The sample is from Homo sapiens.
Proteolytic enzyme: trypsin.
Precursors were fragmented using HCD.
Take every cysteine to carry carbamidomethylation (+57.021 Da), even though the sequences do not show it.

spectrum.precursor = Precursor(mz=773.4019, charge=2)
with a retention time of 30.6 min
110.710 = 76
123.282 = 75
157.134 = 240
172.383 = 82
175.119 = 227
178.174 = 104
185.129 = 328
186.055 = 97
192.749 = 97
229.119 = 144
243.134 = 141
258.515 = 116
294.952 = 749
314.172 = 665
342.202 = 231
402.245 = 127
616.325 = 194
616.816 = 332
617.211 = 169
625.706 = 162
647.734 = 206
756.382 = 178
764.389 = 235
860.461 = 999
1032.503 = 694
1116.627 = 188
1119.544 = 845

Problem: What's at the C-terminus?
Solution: Arginine (R).

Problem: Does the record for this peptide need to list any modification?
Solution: Yes. Reportable: deamidation on N7.

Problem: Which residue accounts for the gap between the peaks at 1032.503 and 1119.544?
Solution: The gap comes to 87.041. The residue that fits is serine (S), residue mass 87.032.

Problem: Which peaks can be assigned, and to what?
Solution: 157.134 a2; 175.119 y1; 185.129 b2; 243.134 internal-LE; 314.172 b3; 402.245 y3; 616.816 y11++; 764.389 precursor-H2O++; 860.461 y7; 1032.503 y9; 1119.544 y10

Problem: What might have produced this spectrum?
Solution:
  ALELSGN(deam)SKNELNR [firm, 98%]

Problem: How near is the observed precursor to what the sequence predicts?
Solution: The theoretical m/z is 773.3970, which gives an error of +6.3 ppm.

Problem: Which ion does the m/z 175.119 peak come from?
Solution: The peak at m/z 175.119 belongs to y1, i.e. the last residue (R), charge 1+.